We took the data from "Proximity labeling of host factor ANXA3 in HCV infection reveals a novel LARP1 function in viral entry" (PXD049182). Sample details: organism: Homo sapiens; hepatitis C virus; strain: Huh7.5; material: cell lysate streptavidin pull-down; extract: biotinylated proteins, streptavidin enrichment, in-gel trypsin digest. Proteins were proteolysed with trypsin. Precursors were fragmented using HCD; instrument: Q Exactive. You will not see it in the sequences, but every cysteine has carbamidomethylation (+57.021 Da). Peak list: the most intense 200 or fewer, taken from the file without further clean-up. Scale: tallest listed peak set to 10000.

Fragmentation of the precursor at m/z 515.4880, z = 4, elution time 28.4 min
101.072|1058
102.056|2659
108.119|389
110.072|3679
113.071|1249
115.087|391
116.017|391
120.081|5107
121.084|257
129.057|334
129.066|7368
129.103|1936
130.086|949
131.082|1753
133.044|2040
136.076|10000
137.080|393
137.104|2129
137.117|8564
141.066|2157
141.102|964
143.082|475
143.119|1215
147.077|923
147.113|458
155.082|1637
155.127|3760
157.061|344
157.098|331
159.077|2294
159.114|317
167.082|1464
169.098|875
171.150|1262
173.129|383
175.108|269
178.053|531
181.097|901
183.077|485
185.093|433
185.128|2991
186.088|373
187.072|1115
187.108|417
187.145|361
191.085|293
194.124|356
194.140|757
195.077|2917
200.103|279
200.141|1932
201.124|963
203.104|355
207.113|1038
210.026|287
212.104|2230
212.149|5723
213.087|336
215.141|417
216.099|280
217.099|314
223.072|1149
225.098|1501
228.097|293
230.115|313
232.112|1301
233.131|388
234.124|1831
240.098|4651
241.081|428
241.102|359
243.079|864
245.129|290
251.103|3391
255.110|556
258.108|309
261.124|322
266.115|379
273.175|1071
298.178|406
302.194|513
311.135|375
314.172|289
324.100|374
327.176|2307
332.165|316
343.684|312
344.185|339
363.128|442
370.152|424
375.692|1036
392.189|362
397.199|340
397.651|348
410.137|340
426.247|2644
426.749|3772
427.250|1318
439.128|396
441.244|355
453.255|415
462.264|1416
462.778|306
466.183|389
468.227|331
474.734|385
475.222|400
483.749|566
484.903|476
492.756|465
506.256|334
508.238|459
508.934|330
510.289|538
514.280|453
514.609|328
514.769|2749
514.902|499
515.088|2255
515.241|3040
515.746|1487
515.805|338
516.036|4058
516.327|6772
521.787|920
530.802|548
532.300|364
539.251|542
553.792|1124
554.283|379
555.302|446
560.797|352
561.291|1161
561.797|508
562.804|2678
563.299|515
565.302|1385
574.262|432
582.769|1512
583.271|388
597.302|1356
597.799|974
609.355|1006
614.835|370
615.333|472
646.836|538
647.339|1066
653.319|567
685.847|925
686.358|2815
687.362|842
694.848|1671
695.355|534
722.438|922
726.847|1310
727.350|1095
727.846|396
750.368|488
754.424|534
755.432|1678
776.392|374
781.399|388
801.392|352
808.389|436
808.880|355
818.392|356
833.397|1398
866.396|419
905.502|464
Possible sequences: {"EQADYCVSHM(+15.99)K(+8.01)PYVDGK(+8.01)": "98%"}
Error: +3.5 ppm; Share of listed intensity explained: 35%; Bonds covered: 11 of 16; Measured neutral mass: 2057.923 Da; Order not shown by the fragments: E1-Q2, A3-D4, H9-K11, P12-Y13
Explained peaks: 101.07 (immonium Q) | 102.06 (a1) | 110.07 (immonium H) | 133.04 (immonium C(cam)) | 136.08 (immonium Y) | 137.08 (immonium Y iso1) | 137.12 (y1-H2O) | 155.13 (y1) | 194.14 (y2-H2O) | 212.15 (y2) | 230.12 (a2) | 240.10 (b2-H2O) | 241.08 (b2-NH3) | 241.10 (b2-H2O iso1) | 258.11 (b2) | 311.14 (b3-H2O) | 327.18 (y3) | 343.68 (y6^2+) | 426.25 (y4) | 427.25 (y4 iso1) | 439.13 (int(DYC)) | 475.22 (int(PYVD)) | 484.90 (y12^3+) | 521.79 (y9-CH4SO^2+) | 539.25 (y13^3+) | 553.79 (y9^2+) | 565.30 (y10-CH4SO^2+) | 597.30 (y10^2+) | 597.80 (y10^2+ iso1) | 614.84 (y11-CH4SO^2+) | 615.33 (y11-CH4SO^2+ iso1) | 646.84 (y11^2+) | 686.36 (y6) | 687.36 (y6 iso1) | 694.85 (y12-CH4SO^2+) | 695.36 (y12-CH4SO^2+ iso1) | 726.85 (y12^2+) | 727.35 (y12^2+ iso1) | 727.85 (y12^2+ iso2) | 808.39 (y13^2+) | 905.50 (y8-CH4SO)